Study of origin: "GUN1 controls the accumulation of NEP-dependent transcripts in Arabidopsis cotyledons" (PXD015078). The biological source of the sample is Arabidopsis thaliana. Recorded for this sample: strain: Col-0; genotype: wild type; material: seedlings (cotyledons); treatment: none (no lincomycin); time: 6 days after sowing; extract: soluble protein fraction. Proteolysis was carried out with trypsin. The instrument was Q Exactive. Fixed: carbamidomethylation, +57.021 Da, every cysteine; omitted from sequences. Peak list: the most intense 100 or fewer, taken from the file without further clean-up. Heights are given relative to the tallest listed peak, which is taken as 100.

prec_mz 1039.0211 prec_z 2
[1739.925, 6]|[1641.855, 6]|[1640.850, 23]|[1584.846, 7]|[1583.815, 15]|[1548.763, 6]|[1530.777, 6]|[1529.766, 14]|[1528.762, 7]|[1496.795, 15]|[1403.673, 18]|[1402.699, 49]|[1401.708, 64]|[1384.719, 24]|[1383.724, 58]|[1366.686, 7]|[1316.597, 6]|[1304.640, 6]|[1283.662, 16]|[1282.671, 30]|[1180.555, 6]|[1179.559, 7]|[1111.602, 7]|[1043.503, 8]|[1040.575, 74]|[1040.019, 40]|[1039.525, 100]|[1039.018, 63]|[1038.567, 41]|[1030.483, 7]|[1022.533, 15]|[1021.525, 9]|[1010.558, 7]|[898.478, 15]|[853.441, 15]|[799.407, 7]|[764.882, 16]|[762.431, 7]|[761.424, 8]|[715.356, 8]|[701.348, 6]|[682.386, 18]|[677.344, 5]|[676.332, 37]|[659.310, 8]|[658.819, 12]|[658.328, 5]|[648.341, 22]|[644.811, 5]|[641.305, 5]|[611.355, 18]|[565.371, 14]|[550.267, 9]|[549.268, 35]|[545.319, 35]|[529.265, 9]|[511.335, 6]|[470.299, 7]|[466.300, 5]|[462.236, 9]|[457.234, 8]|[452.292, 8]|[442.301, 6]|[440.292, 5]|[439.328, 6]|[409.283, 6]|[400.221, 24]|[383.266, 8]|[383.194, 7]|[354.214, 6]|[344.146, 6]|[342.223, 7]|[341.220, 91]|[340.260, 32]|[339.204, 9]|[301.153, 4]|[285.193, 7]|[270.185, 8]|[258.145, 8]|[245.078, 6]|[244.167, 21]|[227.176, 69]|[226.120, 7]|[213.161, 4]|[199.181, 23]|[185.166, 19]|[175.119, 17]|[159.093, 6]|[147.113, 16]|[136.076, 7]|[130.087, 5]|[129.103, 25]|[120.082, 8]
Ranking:
  KGVDEFPFCVHLVSWEK - 99%
Modifications: only the fixed ones
Formula: C97H141N23O26S
Theoretical neutral mass: 2076.0139 Da
Error: +6.6 ppm
Matched intensity: 40%
Backbone bonds with an ion: 11 of 16
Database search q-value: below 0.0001
Annotated peaks: precursor++ iso1 (1039.525), y11+ (1401.708), precursor++ (1039.018), precursor++ iso2 (1040.019), b6+ (676.332), y4+ (549.268), y1-H2O+ (129.103), b4+ (400.221), y5+ (648.341), b13++ (764.882), y1+ (147.113), y7+ (898.478), b11++ (658.819), y4+ iso1 (550.267), y3+ (462.236), b5+ (529.265), y6+ (761.424), b12++ (715.356), b6-NH3+ (659.310), imm(F) (120.082), y2-H2O+ (258.145), b13+ (1528.762), precursor-NH3++ (1030.483), b14-H2O++ (799.407), b10+ (1179.559), b3+ (285.193), b4-NH3+ (383.194), y6+ iso1 (762.431), y12+ (1548.763), b10+ iso1 (1180.555), imm(W) (159.093), y10+ (1304.640), y11++ (701.348), int VDE (344.146), b11+ (1316.597), b6-H2O+ (658.328), y1-NH3+ (130.087)